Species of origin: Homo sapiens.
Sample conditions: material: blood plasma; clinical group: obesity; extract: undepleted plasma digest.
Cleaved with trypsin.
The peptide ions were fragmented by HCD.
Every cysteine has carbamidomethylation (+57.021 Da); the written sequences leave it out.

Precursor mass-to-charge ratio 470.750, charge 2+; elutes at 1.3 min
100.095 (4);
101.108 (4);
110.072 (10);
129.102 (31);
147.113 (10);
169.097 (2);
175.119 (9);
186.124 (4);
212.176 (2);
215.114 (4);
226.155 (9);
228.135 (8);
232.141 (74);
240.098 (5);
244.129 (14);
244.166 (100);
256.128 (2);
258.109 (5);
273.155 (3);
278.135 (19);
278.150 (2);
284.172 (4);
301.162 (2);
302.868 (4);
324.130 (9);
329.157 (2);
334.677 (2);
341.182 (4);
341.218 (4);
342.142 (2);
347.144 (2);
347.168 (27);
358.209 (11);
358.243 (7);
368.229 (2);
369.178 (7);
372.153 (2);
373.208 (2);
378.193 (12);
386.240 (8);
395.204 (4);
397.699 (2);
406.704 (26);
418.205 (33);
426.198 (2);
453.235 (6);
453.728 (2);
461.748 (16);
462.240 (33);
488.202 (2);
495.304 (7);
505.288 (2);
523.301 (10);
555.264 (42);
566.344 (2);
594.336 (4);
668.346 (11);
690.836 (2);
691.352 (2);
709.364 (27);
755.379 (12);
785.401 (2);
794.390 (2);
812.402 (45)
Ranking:
- KGSLHAN(+0.98)GR (confident)
Modifications: deamidation on N7 | Elemental formula: C38H65N15O13 | Intensity explained: 66% | Bonds covered: 8 of 8 | From protein: Ceruloplasmin (CP, P00450) | Residues: 562-570 | Protein's organism: Homo sapiens | Precursor neutral mass: 939.485 Da | Order not shown by the fragments: none
Ions assigned: 175.119 y1, 232.141 y2, 347.168 y3, 418.205 y4, 555.264 y5, 278.135 y5²⁺, 668.346 y6, 334.677 y6²⁺, 755.379 y7, 378.193 y7²⁺, 812.402 y8, 406.704 y8²⁺, 186.124 b2, 273.155 b3, 386.240 b4, 523.301 b5, 594.336 b6, 709.364 b7, 215.114 y2-NH3, 329.157 y3-H2O, 794.390 y8-H2O, 397.699 y8-H2O²⁺, 169.097 b2-NH3, 256.128 b3-NH3, 368.229 b4-H2O, 505.288 b5-H2O, 691.352 b7-H2O, 101.108 a1, 358.243 a4, 495.304 a5, 566.344 a6, 461.748 parent-H2O²⁺, 462.240 parent-NH3²⁺, 324.130 int. HAN(+0.98), 395.204 int. GSLH, 110.072 Imm-H